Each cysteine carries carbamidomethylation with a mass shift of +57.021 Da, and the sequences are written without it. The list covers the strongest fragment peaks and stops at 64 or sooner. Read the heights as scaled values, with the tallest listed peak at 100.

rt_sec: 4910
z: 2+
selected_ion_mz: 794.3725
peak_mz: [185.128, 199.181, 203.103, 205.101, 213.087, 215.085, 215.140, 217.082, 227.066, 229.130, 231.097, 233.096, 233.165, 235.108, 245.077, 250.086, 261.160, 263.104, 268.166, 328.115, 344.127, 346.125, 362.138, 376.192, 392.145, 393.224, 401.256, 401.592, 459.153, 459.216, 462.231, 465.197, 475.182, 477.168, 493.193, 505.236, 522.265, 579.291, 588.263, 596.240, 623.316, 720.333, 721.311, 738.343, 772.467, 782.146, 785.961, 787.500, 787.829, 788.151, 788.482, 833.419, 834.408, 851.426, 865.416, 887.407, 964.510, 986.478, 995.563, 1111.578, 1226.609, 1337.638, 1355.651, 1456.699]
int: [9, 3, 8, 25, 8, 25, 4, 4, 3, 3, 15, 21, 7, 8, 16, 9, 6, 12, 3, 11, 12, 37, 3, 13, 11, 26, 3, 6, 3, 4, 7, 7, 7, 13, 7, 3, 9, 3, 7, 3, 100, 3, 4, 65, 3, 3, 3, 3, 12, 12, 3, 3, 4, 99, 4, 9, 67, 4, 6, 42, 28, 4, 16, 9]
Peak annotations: y3 +FAR (393.224), y4 +E (522.265), y5 +T (623.316), y6 +D (738.343), y7 +L (851.426), y8 +L (964.510), y9 +F (1111.578), y10 +D (1226.609), y11 +E (1355.651), y12 +T (1456.699), b2 +MT (233.096), b3 +E (362.138), b4 +D (477.168), y2-NH3 (229.130), y4-NH3 (505.236), y6-H2O (720.333), y6-NH3 (721.311), y7-H2O (833.419), y7-NH3 (834.408), y11-H2O (1337.638), b2-H2O (215.085), b3-H2O (344.127), b4-H2O (459.153), a2 (205.101), TE-CO internal (203.103), TE-H2O internal (213.087), DT internal (217.082), ED-H2O internal (227.066), TE internal (231.097), FL-CO internal (233.165), DF-CO internal (235.108), ED internal (245.077), FL internal (261.160), DF internal (263.104), TED-H2O internal (328.115), TED internal (346.125), EDF internal (392.145), TEDF internal (493.193)
ID: MTEDFLLDTEFAR
Conf.: secure
Calculated monoisotopic mass: 1586.7287 Da
Error: +1.1 ppm
Backbone bonds with an ion: 10 of 12
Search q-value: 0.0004
Neutral mass: 1586.730 Da
Termini: one end was not made by the enzyme

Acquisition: The sample: organism: Escherichia coli prey with Bdellovibrio bacteriovorus predator; strain: B. bacteriovorus HD100 Δbd0875 on E. coli S17-1; material: empty bdelloplasts enriched by Percoll gradient; genotype: predator deletion of bd0875 (MIDAS adhesin). Digest: trypsin. Mass spectrometer Q Exactive, fragmentation HCD.